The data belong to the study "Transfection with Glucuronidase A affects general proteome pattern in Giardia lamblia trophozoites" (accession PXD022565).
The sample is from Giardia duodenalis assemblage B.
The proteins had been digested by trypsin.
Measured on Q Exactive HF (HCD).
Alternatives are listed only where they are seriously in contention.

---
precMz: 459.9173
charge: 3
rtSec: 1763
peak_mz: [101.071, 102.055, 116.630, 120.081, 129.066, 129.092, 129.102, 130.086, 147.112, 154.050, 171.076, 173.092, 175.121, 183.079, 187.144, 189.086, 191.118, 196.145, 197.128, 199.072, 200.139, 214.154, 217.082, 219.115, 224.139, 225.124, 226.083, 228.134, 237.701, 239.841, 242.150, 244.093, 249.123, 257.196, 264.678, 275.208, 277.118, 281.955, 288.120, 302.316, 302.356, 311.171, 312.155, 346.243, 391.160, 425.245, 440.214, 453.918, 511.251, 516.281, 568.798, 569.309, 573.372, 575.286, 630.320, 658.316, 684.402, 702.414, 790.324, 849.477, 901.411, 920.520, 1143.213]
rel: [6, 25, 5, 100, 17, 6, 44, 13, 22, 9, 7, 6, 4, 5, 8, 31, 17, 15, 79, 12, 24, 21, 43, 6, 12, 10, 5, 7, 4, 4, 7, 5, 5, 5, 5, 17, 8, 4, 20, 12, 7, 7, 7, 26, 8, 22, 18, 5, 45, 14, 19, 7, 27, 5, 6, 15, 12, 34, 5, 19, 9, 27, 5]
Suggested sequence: QISEAFENLAKK, 0.50; else QISEAFENIAKK, 0.50
Fragment ions (first sequence): y1 147.112 | y2 275.208 | y3 346.243 | y5 573.372 | y6 702.414 | y7 849.477 | y7^2 425.245 | y8 920.520 | y10^2 568.798 | b2 242.150 | y1-18 129.102 | y1-17 130.086 | y2-18 257.196 | y6-18 684.402 | y9-18^2 516.281 | b2-18 224.139 | b2-17 225.124 | b3-18 311.171 | b3-17 312.155 | b4-18 440.214 | b5-18 511.251 | b6-18 658.316 | b8-18 901.411 | a1 101.071 | a2 214.154 | p-18^3 453.918 | SE-28 internal 189.086 | SE-18 internal 199.072 | AK internal 200.139 | SE internal 217.082 | EN-18 internal 226.083 | NL internal 228.134 | EN internal 244.093 | FE-28 internal 249.123 | FE internal 277.118 | SEA internal 288.120 | FEN internal 391.160 | imm. E 102.055 | imm. F 120.081